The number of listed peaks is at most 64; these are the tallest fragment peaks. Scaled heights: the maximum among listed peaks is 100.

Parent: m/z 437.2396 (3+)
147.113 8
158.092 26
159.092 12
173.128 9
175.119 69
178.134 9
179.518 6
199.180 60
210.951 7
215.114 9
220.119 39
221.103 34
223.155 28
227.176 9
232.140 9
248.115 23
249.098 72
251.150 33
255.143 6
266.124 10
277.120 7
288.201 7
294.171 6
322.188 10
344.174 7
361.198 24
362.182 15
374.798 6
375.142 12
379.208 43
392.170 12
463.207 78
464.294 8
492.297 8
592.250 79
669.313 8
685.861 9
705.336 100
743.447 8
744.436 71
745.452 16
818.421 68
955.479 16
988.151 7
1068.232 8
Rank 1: LLQHLLEAC[Carbamidomethyl]GR 0.99
Monoisotopic mass: 1308.6972 Da
Backbone bonds with an ion: 9 of 10
Stretches of unproven order: none
Fragment annotation:
- 158.092: y1-NH3
- 175.119: y1
- 199.180: a2
- 215.114: y2-NH3
- 223.155: HL-CO internal
- 227.176: b2
- 232.140: y2
- 251.150: HL internal
- 266.124: QH internal
- 375.142: y3-NH3
- 379.208: LQH internal
- 392.170: y3
- 463.207: y4
- 492.297: b4
- 592.250: y5
- 705.336: y6
- 818.421: y7
- 955.479: y8

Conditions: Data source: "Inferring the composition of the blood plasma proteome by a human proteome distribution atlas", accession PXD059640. Organism(s): Homo sapiens. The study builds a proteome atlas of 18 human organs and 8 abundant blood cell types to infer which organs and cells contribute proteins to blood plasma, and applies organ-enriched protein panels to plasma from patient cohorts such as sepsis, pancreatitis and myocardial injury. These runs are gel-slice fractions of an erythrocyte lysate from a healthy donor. Proteolysis: trypsin. Acquisition details: instrument Q Exactive, fragmentation HCD.